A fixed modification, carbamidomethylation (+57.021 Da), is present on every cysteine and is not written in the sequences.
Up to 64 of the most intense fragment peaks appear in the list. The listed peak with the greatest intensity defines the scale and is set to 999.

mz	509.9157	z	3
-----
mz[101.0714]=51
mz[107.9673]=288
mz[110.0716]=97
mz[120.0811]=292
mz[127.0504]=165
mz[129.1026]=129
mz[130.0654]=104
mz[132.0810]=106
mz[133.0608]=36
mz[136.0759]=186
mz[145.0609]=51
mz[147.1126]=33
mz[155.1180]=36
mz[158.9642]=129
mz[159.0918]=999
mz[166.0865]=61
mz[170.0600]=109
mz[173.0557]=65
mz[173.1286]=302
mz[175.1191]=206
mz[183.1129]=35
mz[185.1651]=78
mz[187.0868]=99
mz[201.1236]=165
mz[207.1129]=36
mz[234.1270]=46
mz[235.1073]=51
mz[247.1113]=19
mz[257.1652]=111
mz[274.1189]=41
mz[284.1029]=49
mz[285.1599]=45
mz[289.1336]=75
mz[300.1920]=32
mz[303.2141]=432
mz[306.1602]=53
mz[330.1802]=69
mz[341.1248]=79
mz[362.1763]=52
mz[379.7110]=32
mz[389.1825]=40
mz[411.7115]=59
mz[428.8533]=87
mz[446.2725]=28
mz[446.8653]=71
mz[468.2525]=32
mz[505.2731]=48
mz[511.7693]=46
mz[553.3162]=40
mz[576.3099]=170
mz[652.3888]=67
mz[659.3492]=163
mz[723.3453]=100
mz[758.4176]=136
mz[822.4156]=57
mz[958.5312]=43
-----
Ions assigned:
175.1191 → y1
303.2141 → y2
505.2731 → y4
576.3099 → y5
723.3453 → y6
362.1763 → y6^2
822.4156 → y7
411.7115 → y7^2
468.2525 → y8^2
511.7693 → y9^2
173.0557 → b2
659.3492 → y6-64
330.1802 → y6-64^2
758.4176 → y7-64
379.7110 → y7-64^2
958.5312 → y9-64
341.1248 → b3-18
145.0609 → a2
173.1286 → internal SI-28
183.1129 → internal SI-18
201.1236 → internal SI
207.1129 → internal FS-28
235.1073 → internal FS
247.1113 → internal VM[Oxidation]
300.1920 → internal SIV
120.0811 → imm(F)
159.0918 → imm(W)
Proposed peptide: GDWFSIVM[Oxidation]ASDKR
Confidence: 0.99
Chemical formula: C67H102N18O21S
Error: +4.3 ppm
Explained intensity: 61%
Bond coverage: 9 of 12
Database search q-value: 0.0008
Neutral mass: 1526.725 Da
Cleavage: one end was not made by the enzyme
Residues the ladder does not order: G1-D2, W3-F4, S10-D11

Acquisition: The material is from Rattus norvegicus. The sample: method: nanoLC-MS/MS, data-dependent acquisition, label-free. The protease here was trypsin.